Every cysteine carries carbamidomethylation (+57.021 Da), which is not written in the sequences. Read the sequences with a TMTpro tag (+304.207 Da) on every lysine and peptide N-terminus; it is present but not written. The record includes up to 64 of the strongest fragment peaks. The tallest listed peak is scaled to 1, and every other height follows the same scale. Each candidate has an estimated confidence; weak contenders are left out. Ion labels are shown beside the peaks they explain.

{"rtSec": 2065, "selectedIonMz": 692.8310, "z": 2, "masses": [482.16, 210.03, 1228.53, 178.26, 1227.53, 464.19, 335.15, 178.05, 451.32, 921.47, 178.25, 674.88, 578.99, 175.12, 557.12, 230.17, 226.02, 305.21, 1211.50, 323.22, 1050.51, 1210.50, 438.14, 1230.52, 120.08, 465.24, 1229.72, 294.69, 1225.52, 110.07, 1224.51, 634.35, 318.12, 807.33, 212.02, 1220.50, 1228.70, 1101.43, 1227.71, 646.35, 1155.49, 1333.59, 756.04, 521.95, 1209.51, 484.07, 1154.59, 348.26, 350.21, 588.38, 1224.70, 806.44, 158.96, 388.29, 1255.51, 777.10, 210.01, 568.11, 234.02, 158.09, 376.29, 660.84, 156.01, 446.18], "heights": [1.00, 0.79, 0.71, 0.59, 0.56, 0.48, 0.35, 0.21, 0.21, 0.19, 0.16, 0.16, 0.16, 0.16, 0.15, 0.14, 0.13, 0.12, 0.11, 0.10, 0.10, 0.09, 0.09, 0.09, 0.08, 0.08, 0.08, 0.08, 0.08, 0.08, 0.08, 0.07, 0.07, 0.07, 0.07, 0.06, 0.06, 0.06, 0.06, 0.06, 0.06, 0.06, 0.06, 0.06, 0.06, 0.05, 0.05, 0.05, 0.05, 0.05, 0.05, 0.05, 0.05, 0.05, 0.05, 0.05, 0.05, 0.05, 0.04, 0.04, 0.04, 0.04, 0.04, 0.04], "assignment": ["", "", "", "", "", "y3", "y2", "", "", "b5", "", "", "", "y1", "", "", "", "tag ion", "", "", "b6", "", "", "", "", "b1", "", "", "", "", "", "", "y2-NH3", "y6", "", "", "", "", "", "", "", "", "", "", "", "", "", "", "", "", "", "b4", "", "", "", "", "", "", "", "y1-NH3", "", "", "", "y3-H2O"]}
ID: CIDIDECR, toss-up, 50% / CLDIDECR, toss-up, 50%
The I/L forms fit the peaks equally well.

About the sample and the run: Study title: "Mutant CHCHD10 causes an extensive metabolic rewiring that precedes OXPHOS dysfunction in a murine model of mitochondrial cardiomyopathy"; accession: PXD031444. The analysed material came from Mus musculus. The sample: material: heart. Cleavage enzyme: trypsin. The mass spectrometer used was Orbitrap Fusion Lumos, with HCD as the fragmentation method.